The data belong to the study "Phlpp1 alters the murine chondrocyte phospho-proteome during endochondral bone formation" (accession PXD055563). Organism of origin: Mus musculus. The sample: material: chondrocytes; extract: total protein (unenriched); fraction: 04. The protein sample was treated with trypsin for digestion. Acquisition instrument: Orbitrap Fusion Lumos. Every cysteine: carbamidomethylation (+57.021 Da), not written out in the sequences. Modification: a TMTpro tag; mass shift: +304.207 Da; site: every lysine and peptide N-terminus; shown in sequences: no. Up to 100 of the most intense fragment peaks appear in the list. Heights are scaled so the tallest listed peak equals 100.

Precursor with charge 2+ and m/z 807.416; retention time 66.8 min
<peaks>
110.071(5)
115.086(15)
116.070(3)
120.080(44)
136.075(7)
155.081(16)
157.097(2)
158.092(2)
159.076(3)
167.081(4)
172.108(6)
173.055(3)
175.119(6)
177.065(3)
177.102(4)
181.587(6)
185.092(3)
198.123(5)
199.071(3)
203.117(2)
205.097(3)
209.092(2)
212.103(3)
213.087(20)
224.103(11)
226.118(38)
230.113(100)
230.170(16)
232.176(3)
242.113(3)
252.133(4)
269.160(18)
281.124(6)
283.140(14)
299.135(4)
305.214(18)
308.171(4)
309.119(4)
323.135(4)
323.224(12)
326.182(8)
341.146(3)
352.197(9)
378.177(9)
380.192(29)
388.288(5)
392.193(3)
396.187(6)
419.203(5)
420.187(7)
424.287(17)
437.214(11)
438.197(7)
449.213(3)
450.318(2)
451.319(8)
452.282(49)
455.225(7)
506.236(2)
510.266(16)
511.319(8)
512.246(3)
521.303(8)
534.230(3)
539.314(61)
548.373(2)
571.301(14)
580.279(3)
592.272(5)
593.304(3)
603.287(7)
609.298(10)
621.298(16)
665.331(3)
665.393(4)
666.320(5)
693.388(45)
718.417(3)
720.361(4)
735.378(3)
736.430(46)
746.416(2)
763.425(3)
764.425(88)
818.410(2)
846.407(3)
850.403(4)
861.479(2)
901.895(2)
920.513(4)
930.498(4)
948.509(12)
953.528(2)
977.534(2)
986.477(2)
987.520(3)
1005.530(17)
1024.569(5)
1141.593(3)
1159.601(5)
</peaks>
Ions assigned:
y2 +PN 230.11
y4 +PQ 455.23
y5 +G 512.25
y6 +P 609.30
y7 +G 666.32
y9 +PS 850.40
b1 +F 452.28
b2 +S 539.31
b4 +PG 693.39
b5 +A 764.43
b6 +P 861.48
b7 +S 948.51
b8 +G 1005.53
b10 +PG 1159.60
y2-H2O 212.10
y2-NH3 213.09
y3-NH3 341.15
y4-H2O 437.21
y4-NH3 438.20
y6-NH3 592.27
b2-H2O 521.30
b5-H2O 746.42
b7-H2O 930.50
b8-H2O 987.52
b10-H2O 1141.59
a1 424.29
a2 511.32
a4 665.39
a5 736.43
a7 920.51
a8 977.53
int(PG) 155.08
int(SP-CO) 157.10
int(SP-H2O) 167.08
int(SP) 185.09
int(PQ-CO) 198.12
int(SPG-H2O) 224.10
int(PQ) 226.12
int(SPG) 242.11
int(PGP) 252.13
int(GPQ) 283.14
int(SGPG) 299.14
int(PGPQ) 380.19
int(PSGPG) 396.19
imm(F) 120.08
intact tag 305.21
Interpretation: FSPGAPSGPGPQPN
Reliability: near certain
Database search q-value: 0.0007
Species: Mus musculus